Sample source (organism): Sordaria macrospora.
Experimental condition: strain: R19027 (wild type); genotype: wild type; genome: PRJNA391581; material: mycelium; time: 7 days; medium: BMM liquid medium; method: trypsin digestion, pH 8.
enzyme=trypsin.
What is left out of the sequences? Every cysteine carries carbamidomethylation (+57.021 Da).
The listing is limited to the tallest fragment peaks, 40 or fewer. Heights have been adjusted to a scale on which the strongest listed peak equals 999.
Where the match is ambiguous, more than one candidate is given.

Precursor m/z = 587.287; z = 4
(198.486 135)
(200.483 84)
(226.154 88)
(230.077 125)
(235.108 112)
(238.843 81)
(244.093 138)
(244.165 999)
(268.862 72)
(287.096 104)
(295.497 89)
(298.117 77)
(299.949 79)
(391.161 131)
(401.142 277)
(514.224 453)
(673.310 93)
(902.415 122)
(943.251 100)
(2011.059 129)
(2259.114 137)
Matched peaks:
| m/z | ion |
|---|---|
| 244.17 | y2 +PK |
| 230.08 | b2 +ND |
| 287.10 | b3 +G |
| 401.14 | b4 +N |
| 514.22 | b5 +L |
| 226.15 | y2-H2O |
| 244.09 | QD internal |
| 391.16 | QDF internal |
Top hit: NDGNLLQDFIWQTQQWDPK (confidence 0.90)
Calculated monoisotopic mass: 2345.1077 Da; Intensity explained: 64%; Bonds covered: 5 of 18; From protein: DNA ligase (SMACR_00082, A0A8S8ZKB7); Residues: 93-111; Precursor neutral mass: 2345.119 Da